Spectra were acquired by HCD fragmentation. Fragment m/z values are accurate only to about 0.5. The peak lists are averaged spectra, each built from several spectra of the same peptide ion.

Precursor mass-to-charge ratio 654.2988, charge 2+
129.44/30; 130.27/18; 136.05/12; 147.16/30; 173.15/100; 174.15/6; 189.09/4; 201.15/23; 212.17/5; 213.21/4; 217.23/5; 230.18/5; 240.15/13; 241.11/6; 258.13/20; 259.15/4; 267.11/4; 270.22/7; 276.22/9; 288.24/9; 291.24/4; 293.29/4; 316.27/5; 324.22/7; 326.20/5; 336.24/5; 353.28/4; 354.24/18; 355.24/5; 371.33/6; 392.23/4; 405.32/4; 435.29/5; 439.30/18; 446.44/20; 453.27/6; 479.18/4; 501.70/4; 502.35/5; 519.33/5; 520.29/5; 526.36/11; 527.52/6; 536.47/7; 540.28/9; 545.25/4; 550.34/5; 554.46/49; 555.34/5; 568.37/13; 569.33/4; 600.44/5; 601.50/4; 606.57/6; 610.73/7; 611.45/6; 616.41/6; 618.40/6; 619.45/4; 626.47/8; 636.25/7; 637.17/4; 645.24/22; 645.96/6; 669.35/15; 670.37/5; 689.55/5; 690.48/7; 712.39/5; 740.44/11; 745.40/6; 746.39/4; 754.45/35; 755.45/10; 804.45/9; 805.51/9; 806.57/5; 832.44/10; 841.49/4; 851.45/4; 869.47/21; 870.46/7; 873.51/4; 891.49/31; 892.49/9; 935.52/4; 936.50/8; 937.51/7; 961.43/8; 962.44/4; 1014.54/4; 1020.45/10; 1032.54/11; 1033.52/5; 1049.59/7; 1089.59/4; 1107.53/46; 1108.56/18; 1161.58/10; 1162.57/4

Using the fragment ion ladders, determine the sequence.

The precursor is at m/z 654.2988, its charge is 2+, and its neutral mass is 1306.583 Da.

y ladder from the C-terminus, baseline water + proton = 19.018:
y1 147.16: +128.14 = K/Q
y2 276.22: +129.06 = E
y3 439.30: +163.08 = Y
y4 568.37: +129.07 = E
y5 754.45: +186.08 = W
y6 891.49: +137.04 = H
y7 1020.45: +128.96 = E
y8 1107.53: +87.08 = S
From the last y ion to the intact peptide (MH+): 200.06 = maybe A + E, or C + P, or L/I + S, or T + V; order not shown

The b-ion series, read from the N-terminus, with a start of 1.007 (one proton):
b2 201.15: +200.14 = maybe A + E, or C + P, or L/I + S, or T + V; order not shown
b3 288.24: +87.09 = S
b(n) 740.44: +452.20 = a gap that this step does not resolve
b(n) 869.47: +129.03 = E
b(n) 1032.54: +163.07 = Y
b(n) 1161.58: +129.04 = E
From the final b ion to the full peptide (MH+, water subtracted): 128.00 = K/Q

Combined: [200.14 Da]SEHWEYE(K/Q). These steps give only the mass of each gap.

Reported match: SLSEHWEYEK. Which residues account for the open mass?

200.14 = SL (calculated 200.116)
The peptide's calculated mass is 1306.583 Da.

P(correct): 0.99
Fragment matches:
- 173.15: a2
- 554.46: y8(2+) or b5
- 1107.53: y8
- 754.45: y5
- 891.49: y6
- 147.16: y1
- 201.15: b2
- 645.24: p-H2O(2+)
- 869.47: b7
- 258.13: y2-H2O
- 446.44: y6(2+)
- 439.30: y3
- 1108.56: y8 iso1
- 568.37: y4
- 136.05: Y immonium
- 740.44: b6
- 526.36: a5
- 1032.54: b8
- 1161.58: b9
- 1020.45: y7
- 755.45: y5 iso1
- 276.22: y2
- 892.49: y6 iso1
- 288.24: b3
- 870.46: b7 iso1
- 270.22: b3-H2O
- 550.34: y4-H2O
- 712.39: a6
- 1033.52: b8 iso1
- 1089.59: y8-H2O
- 841.49: a7
- 1162.57: b9 iso1
- 1014.54: b8-H2O
- 851.45: b7-H2O
- 873.51: y6-H2O
- 569.33: y4 iso1